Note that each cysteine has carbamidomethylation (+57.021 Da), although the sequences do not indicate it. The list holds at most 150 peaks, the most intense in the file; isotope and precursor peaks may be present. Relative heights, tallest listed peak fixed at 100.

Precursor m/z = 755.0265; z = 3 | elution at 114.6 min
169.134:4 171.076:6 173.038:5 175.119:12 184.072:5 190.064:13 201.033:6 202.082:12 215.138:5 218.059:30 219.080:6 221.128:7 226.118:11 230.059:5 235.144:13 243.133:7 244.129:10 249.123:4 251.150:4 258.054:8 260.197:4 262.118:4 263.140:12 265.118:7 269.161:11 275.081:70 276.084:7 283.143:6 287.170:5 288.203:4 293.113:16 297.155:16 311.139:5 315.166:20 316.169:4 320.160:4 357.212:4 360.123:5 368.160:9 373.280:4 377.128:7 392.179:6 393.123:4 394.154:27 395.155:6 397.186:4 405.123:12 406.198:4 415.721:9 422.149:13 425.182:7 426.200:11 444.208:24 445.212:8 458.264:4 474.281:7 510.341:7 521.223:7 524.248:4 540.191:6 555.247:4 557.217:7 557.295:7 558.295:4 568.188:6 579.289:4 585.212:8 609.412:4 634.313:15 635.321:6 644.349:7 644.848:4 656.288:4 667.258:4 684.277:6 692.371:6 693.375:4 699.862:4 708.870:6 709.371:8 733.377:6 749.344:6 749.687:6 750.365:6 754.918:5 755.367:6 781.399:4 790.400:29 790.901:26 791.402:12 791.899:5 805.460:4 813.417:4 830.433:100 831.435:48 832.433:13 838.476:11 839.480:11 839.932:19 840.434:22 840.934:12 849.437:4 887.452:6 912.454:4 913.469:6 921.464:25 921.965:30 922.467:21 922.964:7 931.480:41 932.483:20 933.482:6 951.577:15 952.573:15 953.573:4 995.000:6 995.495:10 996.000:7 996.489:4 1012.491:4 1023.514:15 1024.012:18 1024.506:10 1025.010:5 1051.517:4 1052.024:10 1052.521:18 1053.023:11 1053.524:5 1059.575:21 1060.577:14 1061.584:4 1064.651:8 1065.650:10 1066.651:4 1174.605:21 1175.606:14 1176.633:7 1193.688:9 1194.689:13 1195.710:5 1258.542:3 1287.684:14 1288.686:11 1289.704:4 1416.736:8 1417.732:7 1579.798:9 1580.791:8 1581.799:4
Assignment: CGGFYVYELDKTPVCWLR, probability 99%
Modified residues: only the fixed ones; Molecular formula: C104H151N25O28S2; Matched intensity: 72%; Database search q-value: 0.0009; Observed mass: 2262.058 Da; Order not fixed by the main ion series: none
Fragment assignments: 175.119 (y1), 190.064 (a2), 215.138 (EL-CO internal), 218.059 (b2), 235.144 (YV-CO internal), 243.133 (EL internal), 244.129 (DK internal), 262.118 (GGF internal), 263.140 (YV internal), 265.118 (YE-CO internal), 275.081 (b3), 276.084 (b3 iso1), 283.143 (FY-CO internal), 288.203 (y2), 293.113 (YE internal), 311.139 (FY internal), 357.212 (LDK internal), 368.160 (GFY internal), 392.179 (VYE internal), 394.154 (a4), 395.155 (a4 iso1), 406.198 (YEL internal), 415.721 (y6^2), 422.149 (b4), 425.182 (GGFY internal), 426.200 (YVY internal), 458.264 (LDKT internal), 474.281 (y3), 521.223 (YELD internal), 555.247 (YVYE internal), 557.217 (a5), 579.289 (y9-NH3^2), 585.212 (b5), 634.313 (y4), 635.321 (y4 iso1), 644.349 (y10^2), 644.848 (y10^2 iso1), 656.288 (a6), 684.277 (b6), 699.862 (y11-H2O^2), 708.870 (y11^2), 709.371 (y11^2 iso1), 733.377 (y5), 749.344 (parent-NH3^3), 781.399 (y12-H2O^2), 790.400 (y12^2), 790.901 (y12^2 iso1), 791.402 (y12^2 iso2), 791.899 (y12^2 iso3), 813.417 (y6-NH3), 830.433 (y6), 831.435 (y6 iso1), 832.433 (y6 iso2), 839.932 (y13^2), 840.434 (y13^2 iso1), 840.934 (y13^2 iso2), 912.454 (y14-H2O^2), 913.469 (y7-H2O), 921.464 (y14^2), 921.965 (y14^2 iso1), 922.467 (y14^2 iso2), 922.964 (y14^2 iso3), 931.480 (y7), 932.483 (y7 iso1), 933.482 (y7 iso2), 995.000 (y15^2), 995.495 (y15^2 iso1), 996.000 (y15^2 iso2), 1023.514 (y16^2), 1024.012 (y16^2 iso1), 1024.506 (y16^2 iso2), 1025.010 (y16^2 iso3), 1052.024 (y17^2), 1052.521 (y17^2 iso1), 1053.023 (y17^2 iso2), 1053.524 (y17^2 iso3), 1059.575 (y8), 1060.577 (y8 iso1), 1061.584 (y8 iso2), 1174.605 (y9), 1175.606 (y9 iso1), 1287.684 (y10), 1288.686 (y10 iso1), 1416.736 (y11), 1417.732 (y11 iso1), 1579.798 (y12), 1580.791 (y12 iso1), 1581.799 (y12 iso2)

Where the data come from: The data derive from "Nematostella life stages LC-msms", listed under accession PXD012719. Source species: Nematostella vectensis. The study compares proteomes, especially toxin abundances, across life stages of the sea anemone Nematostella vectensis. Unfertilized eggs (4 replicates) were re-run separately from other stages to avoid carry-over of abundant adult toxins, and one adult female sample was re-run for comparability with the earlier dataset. The peptides come from proteins digested with trypsin. Measured on Q Exactive (HCD).